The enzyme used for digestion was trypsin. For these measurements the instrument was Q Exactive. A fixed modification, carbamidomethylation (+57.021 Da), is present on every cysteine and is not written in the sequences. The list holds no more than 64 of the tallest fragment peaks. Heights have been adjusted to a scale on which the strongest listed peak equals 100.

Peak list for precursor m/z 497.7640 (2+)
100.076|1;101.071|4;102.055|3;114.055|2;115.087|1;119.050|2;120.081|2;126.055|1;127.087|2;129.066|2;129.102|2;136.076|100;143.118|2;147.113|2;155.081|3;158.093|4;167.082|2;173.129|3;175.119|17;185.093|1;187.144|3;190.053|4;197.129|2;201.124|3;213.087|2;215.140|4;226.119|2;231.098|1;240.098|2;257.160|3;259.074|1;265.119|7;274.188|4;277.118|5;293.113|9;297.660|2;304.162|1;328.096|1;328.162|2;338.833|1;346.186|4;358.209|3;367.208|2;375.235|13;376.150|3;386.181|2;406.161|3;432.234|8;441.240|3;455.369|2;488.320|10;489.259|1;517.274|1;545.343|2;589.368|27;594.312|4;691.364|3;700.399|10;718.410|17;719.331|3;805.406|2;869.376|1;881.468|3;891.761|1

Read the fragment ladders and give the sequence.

The precursor has m/z 497.7640 and charge 2+, which gives a neutral mass of 993.513 Da.

y series read C-terminus first; origin at water plus a proton (19.018):
y1 175.119: +156.101 = R
y2 274.188: +99.069 = V
y3 375.235: +101.047 = T
y4 488.320: +113.085 = L/I
y5 589.368: +101.048 = T
y6 718.410: +129.042 = E
y7 881.468: +163.058 = Y
What remains between the final y ion and the whole peptide (MH+)? 113.05 = A with the terminal +42.01

b series (read from the N-terminus; start 1.007, a proton):
b1 114.055: +113.048 = A with the terminal +42.01
b2 277.118: +163.063 = Y
b3 406.161: +129.043 = E

The match is the peptide (ac)-AYETITVR. Its calculated mass is 993.513 Da. Telling L from I takes more than these masses.

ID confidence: high, 99%
Annotation: 102.06 = imm E, 114.06 = b1, 136.08 = imm Y, 158.09 = y1-NH3, 173.13 = int. TV-CO, 175.12 = y1, 187.14 = int. TI-CO, 197.13 = int. TI-H2O, 201.12 = int. TV, 213.09 = int. ET-H2O, 215.14 = int. TI, 231.10 = int. ET, 257.16 = y2-NH3, 265.12 = int. YE-CO, 274.19 = y2, 277.12 = b2, 293.11 = int. YE, 358.21 = y3-NH3, 375.24 = y3, 406.16 = b3, 432.23 = y7-H2O^2+, 441.24 = y7^2+, 488.32 = y4, 589.37 = y5, 700.40 = y6-H2O, 718.41 = y6, 881.47 = y7